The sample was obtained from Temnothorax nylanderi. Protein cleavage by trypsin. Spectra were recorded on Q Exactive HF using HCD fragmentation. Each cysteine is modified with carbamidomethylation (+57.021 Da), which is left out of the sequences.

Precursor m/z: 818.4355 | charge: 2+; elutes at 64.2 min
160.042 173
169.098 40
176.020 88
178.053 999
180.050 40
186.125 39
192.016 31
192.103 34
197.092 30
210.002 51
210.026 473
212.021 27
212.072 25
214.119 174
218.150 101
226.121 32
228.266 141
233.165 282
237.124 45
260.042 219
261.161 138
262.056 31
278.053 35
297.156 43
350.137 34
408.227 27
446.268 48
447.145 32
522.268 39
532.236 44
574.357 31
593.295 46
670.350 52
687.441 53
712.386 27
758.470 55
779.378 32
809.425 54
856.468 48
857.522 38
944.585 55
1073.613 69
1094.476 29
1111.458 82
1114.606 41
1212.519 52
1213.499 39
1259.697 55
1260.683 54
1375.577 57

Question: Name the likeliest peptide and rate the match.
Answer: VNYGEESVALKLDAK, probability 99%

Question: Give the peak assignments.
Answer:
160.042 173 none
169.098 40 none
176.020 88 none
178.053 999 none
180.050 40 none
186.125 39 a(2)
192.016 31 none
192.103 34 none
197.092 30 b(2)-NH3
210.002 51 none
210.026 473 none
212.021 27 none
212.072 25 none
214.119 174 b(2)
218.150 101 y(2)
226.121 32 none
228.266 141 none
233.165 282 none
237.124 45 none
260.042 219 none
261.161 138 none
262.056 31 none
278.053 35 none
297.156 43 none
350.137 34 none
408.227 27 none
446.268 48 y(4)
447.145 32 none
522.268 39 none
532.236 44 none
574.357 31 y(5)
593.295 46 none
670.350 52 none
687.441 53 y(6)
712.386 27 none
758.470 55 y(7)
779.378 32 none
809.425 54 precursor-H2O(2+)
856.468 48 none
857.522 38 none
944.585 55 y(9)
1073.613 69 y(10)
1094.476 29 none
1111.458 82 none
1114.606 41 none
1212.519 52 none
1213.499 39 none
1259.697 55 y(12)
1260.683 54 none
1375.577 57 none

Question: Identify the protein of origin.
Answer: Apolipophorins (LOC112453878, A0A6J1PMU0, Temnothorax curvispinosus), residues 1165 to 1179; number of other genes with the same peptide: 1.